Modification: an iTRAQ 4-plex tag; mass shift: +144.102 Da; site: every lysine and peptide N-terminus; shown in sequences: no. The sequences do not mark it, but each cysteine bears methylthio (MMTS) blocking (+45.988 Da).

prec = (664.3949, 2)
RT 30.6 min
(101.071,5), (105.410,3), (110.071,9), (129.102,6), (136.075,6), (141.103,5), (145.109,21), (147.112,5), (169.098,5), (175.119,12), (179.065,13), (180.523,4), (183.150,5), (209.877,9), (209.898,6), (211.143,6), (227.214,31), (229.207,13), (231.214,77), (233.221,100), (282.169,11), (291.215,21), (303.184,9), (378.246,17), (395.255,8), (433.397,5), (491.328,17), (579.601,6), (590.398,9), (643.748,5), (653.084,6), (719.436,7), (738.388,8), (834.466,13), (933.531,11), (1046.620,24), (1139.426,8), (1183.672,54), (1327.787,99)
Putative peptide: HLVDEVLSK (secure, 99%)
Modified residues: only the fixed ones | Formula: C54[13C]6H102N14[15N]2O17 | Calculated monoisotopic mass: 1326.7751 Da | Error: +0.1 ppm | Intensity explained: 40% | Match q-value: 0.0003 | Precursor neutral mass: 1326.775 Da | Order not fixed by the main ion series: none
Ion assignments: 110.071 H immonium, 145.109 intact tag, 282.169 b1, 291.215 y1, 378.246 y2, 395.255 b2, 491.328 y3, 590.398 y4, 719.436 y5, 738.388 b5, 834.466 y6, 933.531 y7, 1046.620 y8, 1327.787 p

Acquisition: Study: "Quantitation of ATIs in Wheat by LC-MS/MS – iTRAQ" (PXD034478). The study's record names Triticum aestivum and Triticum turgidum subsp. durum. Flour extracted with 50% 1-propanol/Tris/DTT (total extractable protein), acetone precipitation, trypsin digestion, iTRAQ 4-plex labelling, high-pH RP fractionation into 12 fractions, nanoLC on PepMap C18 with Q Exactive HF DDA. Experimental condition: material: wholemeal flour (grain); extract: total extractable protein (50% 1-propanol, Tris-HCl, DTT), tryptic peptides; itraq mix: control cultivar (114, 116) and ATI-silenced line (115, 117). Protease: trypsin. Note that the instrument was Q Exactive HF.